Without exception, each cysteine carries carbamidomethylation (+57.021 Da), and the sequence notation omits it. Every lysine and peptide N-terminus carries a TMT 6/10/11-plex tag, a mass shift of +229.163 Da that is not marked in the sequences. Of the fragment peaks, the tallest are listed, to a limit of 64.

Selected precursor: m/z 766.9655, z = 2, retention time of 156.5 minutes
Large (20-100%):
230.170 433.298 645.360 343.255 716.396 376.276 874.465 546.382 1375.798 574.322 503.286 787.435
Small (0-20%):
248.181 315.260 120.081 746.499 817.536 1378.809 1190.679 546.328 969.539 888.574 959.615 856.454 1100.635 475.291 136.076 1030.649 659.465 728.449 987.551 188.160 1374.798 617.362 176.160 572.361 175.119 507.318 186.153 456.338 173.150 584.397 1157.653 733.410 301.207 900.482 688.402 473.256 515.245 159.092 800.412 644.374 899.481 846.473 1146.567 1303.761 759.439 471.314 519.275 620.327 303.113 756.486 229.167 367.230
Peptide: LCAAAASILGK
Match probability: 99%
Other contenders: -
PTMs: only the fixed ones
Calculated mass: 1531.9162 Da
Mass error: +0.2 ppm
Explained intensity: 74%
Bonds covered: 10 of 10
Peak assignments:
intact tag 230.17
int. CAA 303.11
a1 315.26
b1 343.26
y1 376.28
y2 433.30
a2 475.29
b2 503.29
y9-NH3(2+) 507.32
a3 546.33
y3 546.38
b3 574.32
a4 617.36
b4 645.36
y4 659.47
a5 688.40
b5 716.40
y5 746.50
a6 759.44
b6 787.44
y6 817.54
a7 846.47
b7-H2O 856.45
b7 874.47
y7 888.57
y8 959.62
b8-H2O 969.54
b8 987.55
y9 1030.65
b9 1100.64
b10 1157.65
y10 1190.68

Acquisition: Organism: Homo sapiens. Conditions of this sample: material: lung tissue; clinical group: never-smoker lung adenocarcinoma without EGFR or ALK alteration; extract: tryptic peptides, high-pH reversed-phase fraction, global proteome; fraction: 6. Cleaved with trypsin. Measured on Q Exactive (HCD).